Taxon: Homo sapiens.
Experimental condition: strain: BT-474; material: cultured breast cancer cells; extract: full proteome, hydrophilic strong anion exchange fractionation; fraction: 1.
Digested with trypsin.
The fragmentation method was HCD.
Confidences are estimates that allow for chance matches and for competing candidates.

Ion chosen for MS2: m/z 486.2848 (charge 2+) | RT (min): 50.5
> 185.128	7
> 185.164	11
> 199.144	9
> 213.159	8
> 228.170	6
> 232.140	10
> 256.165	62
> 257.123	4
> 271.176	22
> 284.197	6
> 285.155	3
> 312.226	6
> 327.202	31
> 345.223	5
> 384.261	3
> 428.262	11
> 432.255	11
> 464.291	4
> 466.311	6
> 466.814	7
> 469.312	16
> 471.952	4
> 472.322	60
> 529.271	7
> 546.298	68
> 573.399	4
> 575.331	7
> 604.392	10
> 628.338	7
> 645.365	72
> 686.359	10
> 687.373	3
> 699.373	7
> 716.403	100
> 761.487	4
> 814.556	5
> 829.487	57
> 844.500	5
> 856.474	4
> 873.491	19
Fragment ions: 232.140 y2, 345.223 y3, 432.255 y4, 546.298 y5, 645.365 y6, 716.403 y7, 829.487 y8, 256.165 b2, 327.202 b3, 529.271 y5-17, 628.338 y6-17, 699.373 y7-17, 228.170 a2, 185.128 int LA, 284.197 int LAV, 285.155 int AVN
Interpretation: [+43.0058]-VLAVNSIGR
Match confidence: high, 99%
Elemental formula: C41H74N14O13
Calculated monoisotopic mass: 970.5560 Da
Error: -1.0 ppm
Matched intensity: 65%